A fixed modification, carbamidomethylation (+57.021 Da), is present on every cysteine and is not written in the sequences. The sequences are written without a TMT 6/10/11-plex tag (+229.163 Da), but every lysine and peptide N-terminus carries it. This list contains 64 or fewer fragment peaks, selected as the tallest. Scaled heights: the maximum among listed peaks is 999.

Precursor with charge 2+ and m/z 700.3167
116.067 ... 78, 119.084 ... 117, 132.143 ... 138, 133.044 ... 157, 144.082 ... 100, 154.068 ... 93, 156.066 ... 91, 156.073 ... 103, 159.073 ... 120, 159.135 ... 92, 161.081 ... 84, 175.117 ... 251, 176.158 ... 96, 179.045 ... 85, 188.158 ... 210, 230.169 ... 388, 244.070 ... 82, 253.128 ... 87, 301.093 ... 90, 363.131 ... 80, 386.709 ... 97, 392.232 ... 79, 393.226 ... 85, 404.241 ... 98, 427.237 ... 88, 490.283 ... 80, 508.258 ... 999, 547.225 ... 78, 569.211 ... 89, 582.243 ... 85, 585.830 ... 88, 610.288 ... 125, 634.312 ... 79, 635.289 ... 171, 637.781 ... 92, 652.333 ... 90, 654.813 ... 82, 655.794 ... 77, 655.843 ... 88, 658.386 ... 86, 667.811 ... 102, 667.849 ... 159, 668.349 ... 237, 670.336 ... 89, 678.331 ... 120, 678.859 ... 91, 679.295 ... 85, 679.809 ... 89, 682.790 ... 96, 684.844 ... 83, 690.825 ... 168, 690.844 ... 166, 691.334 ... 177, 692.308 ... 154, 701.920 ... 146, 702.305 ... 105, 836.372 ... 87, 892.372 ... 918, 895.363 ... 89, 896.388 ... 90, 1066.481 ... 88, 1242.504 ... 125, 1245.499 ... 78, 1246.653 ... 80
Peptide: YDPCAAGTCR [98%]
PTMs: only the fixed ones
Chemical formula: C54[13C]4H91N16[15N]O19S2
Precursor error: -2.5 ppm
Backbone bonds with an ion: 5 of 9
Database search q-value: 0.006
Specificity: one end was not made by the enzyme
Assigned peaks: imm. C(cam) = 133.04; y1 = 175.12; cleaved tag = 230.17; b1 = 393.23; b2 = 508.26; y5-NH3 = 547.23; y6 = 635.29; b5 = 836.37; y8 = 892.37

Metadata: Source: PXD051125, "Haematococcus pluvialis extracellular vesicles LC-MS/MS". The study profiles the proteins of extracellular vesicles isolated from the culture medium of the microalga Haematococcus pluvialis at three growth stages (green vegetative motile, green nonmotile, red nonmotile cyst), grown under high light and sodium acetate stress. Two biological replicates per stage were TMT-labelled, pooled, and fractionated by HPLC before LC-MS/MS. The sample: organism: Haematococcus pluvialis; material: extracellular vesicles from culture medium; treatment: high light (350 µmol/m2/s) and sodium acetate (45 mM) stress; extract: exosome protein extraction kit, tryptic peptides; method: TMT labelling, HPLC fractionation, LC-MS/MS. Digestion: trypsin.